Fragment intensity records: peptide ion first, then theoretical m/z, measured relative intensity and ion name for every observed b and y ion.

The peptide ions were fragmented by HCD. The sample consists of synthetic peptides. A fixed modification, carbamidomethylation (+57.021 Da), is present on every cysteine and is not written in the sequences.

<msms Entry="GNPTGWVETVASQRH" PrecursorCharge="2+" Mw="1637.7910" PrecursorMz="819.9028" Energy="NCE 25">
<peak_mz>156.077 172.072 269.124 312.178 370.172 427.194 440.236 527.268 598.306 606.810 613.273 635.320 685.844 697.374 712.341 734.371 742.368 791.392 798.422 841.384 927.464 942.432 1026.533 1041.500 1112.537 1212.612 1269.633 1370.681 1467.734 1483.729</peak_mz>
<intensity>8 3 2 3 4 3 3 9 16 3 11 7 2 6 9 100 2 2 13 3 26 1 28 3 3 9 15 4 2 4</intensity>
<ann>"y_1" "b_2" "b_3" "y_2" "b_4" "b_5" "y_3" "y_4" "y_5" "y_10^2" "b_6" "y_11^2" "y_12^2" "y_6" "b_7" "y_13^2" "b_14^2" "y_14^2" "y_7" "b_8" "y_8" "b_9" "y_9" "b_10" "b_11" "y_10" "y_11" "y_12" "y_13" "b_14"</ann>
</msms>

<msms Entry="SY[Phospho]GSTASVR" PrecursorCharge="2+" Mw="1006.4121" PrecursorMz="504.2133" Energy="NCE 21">
<peak_mz>175.119 274.187 331.069 361.219 388.090 432.257 460.697 475.122 533.304 576.170 620.336 647.207 677.358 734.239 920.387</peak_mz>
<intensity>10 6 75 22 13 19 3 14 23 4 13 3 100 1 6</intensity>
<ann>"y_1" "y_2" "b_2" "y_3" "b_3" "y_4" "y_8^2" "b_4" "y_5" "b_5" "y_6" "b_6" "y_7" "b_7" "y_8"</ann>
</msms>

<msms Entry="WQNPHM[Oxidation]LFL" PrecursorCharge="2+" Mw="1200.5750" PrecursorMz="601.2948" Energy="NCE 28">
<peak_mz>132.102 279.170 315.145 332.154 392.254 405.671 429.188 462.213 508.255 535.747 539.290 663.300 676.349 773.401 810.335 887.444 923.419 1015.503 1070.488</peak_mz>
<intensity>21 78 100 4 4 34 26 53 4 23 10 10 100 59 18 45 36 19 16</intensity>
<ann>"y_1" "y_2" "b_2" "b_5^2" "y_3" "b_6^2" "b_3" "b_7^2" "y_8^2" "b_8^2" "y_4" "b_5" "y_5" "y_6" "b_6" "y_7" "b_7" "y_8" "b_8"</ann>
</msms>

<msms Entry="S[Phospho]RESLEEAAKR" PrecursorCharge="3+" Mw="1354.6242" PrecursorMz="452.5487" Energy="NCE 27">
<peak_mz>175.119 187.629 223.148 287.669 303.214 324.107 327.136 352.190 374.251 391.658 408.732 445.288 452.248 453.149 456.179 516.770 540.181 574.331 653.265 703.373 782.308 911.351</peak_mz>
<intensity>16 5 42 41 19 1 1 17 62 2 3 98 5 3 3 3 31 100 37 37 26 12</intensity>
<ann>"y_1" "y_3^2" "y_4^2" "y_5^2" "y_2" "b_2" "b_5^2" "y_6^2" "y_3" "b_6^2" "y_7^2" "y_4" "y_8^2" "b_3" "b_7^2" "y_9^2" "b_4" "y_5" "b_5" "y_6" "b_6" "b_7"</ann>
</msms>

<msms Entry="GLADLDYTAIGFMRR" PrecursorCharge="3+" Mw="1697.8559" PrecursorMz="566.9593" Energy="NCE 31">
<peak_mz>171.113 175.119 242.150 357.177 425.739 476.263 557.795 615.308 666.350 671.850 729.364 764.882</peak_mz>
<intensity>27 4 5 4 2 5 34 28 2 40 47 100</intensity>
<ann>"b_2" "y_1" "b_3" "b_4" "y_7^2" "y_8^2" "y_9^2" "y_10^2" "y_5" "y_11^2" "y_12^2" "y_13^2"</ann>
</msms>

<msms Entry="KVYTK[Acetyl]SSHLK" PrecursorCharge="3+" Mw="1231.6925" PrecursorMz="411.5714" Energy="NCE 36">
<peak_mz>147.113 199.132 228.171 260.197 286.164 371.216 391.234 397.256 421.740 484.288 492.282 503.272 571.320 741.425 842.473 1005.536</peak_mz>
<intensity>46 4 14 40 4 12 11 33 12 39 16 7 100 47 47 7</intensity>
<ann>"y_1" "y_3^2" "b_2" "y_2" "y_5^2" "y_6^2" "b_3" "y_3" "y_7^2" "y_4" "b_4" "y_8^2" "y_5" "y_6" "y_7" "y_8"</ann>
</msms>

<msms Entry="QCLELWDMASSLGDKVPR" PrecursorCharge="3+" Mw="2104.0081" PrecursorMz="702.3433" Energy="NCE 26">
<peak_mz>175.119 250.171 272.172 289.096 371.240 402.181 479.769 499.335 515.288 531.223 580.808 638.322 671.383 731.361 787.903 852.425 871.500 908.967 958.532 988.982 1029.569</peak_mz>
<intensity>9 2 10 14 2 6 10 7 4 4 12 48 14 100 77 48 8 35 9 8 3</intensity>
<ann>"y_1" "y_4^2" "y_2" "b_2" "y_3" "b_3" "y_9^2" "y_4" "y_10^2" "b_4" "y_11^2" "y_12^2" "y_6" "y_13^2" "y_14^2" "y_15^2" "y_8" "y_16^2" "y_9" "y_17^2" "y_10"</ann>
</msms>

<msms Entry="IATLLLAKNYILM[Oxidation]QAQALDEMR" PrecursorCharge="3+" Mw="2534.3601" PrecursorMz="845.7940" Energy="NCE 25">
<peak_mz>175.119 185.128 286.176 306.159 399.260 435.202 512.344 550.229 551.337 604.774 607.879 625.428 661.316 663.313 664.421 696.465 734.350 737.939 801.968 837.487 862.409 920.458 933.446 937.034 938.603 955.977 1012.519 1061.504 1069.061 1101.667 1125.603 1176.127 1181.131 1208.540 1211.645 1214.751 1321.624 1327.835 1474.870 1673.966</peak_mz>
<intensity>19 14 27 19 19 16 43 41 11 27 8 19 22 35 14 14 70 11 8 46 100 16 73 24 22 30 38 59 30 49 8 8 8 38 5 70 32 27 8 8</intensity>
<ann>"y_1" "b_2" "b_3" "y_2" "b_4" "y_3" "b_5" "y_4" "b_10^2" "y_10^2" "b_11^2" "b_6" "y_11^2" "y_5" "b_12^2" "b_7" "y_6" "b_13^2" "b_14^2" "b_15^2" "y_7" "y_15^2" "y_8" "b_17^2" "b_9" "y_16^2" "y_17^2" "y_9" "y_18^2" "b_10" "y_19^2" "y_20^2" "b_21^2" "y_10" "y_21^2" "b_11" "y_11" "b_12" "b_13" "b_15"</ann>
</msms>